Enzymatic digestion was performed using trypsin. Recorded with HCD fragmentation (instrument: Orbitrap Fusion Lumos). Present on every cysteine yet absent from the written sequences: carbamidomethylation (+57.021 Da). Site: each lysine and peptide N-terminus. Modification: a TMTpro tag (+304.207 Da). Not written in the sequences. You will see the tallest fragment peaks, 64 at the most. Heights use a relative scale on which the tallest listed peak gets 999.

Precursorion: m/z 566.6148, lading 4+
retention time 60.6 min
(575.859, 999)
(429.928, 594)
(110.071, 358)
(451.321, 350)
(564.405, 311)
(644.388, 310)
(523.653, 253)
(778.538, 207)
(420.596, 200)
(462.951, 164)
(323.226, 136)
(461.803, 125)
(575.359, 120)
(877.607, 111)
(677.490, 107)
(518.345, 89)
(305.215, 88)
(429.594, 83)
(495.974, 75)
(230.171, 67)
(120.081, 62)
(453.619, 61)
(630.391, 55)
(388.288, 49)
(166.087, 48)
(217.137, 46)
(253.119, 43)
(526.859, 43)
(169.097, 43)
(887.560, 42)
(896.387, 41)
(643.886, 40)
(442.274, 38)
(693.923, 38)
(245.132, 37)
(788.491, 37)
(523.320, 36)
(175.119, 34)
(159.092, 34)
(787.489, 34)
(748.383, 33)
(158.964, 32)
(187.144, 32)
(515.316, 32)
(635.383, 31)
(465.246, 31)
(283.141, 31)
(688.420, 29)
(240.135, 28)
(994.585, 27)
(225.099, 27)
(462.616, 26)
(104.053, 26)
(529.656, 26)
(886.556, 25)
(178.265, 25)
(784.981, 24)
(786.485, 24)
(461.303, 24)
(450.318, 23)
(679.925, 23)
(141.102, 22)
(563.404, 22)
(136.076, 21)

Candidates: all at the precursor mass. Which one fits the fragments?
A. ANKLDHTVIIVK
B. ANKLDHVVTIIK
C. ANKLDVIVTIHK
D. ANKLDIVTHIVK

Answer: B
b and y ion matches: 7 for A, 14 for B, 5 for C and 5 for D.

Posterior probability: 0.99
Labelled peaks:
* 110.071 = immonium H
* 305.215 = whole tag
* 429.928 = b(6)^3
* 451.321 = y(1)
* 461.803 = b(3)^2
* 462.951 = b(7)^3
* 465.246 = internal-LDHV
* 495.974 = b(8)^3
* 518.345 = b(4)^2
* 529.656 = b(9)^3
* 564.405 = y(2)
* 575.859 = b(5)^2
* 635.383 = b(6)-H2O^2
* 644.388 = b(6)^2
* 677.490 = y(3)
* 693.923 = b(7)^2
* 778.538 = y(4)
* 784.981 = b(9)-H2O^2
* 877.607 = y(5)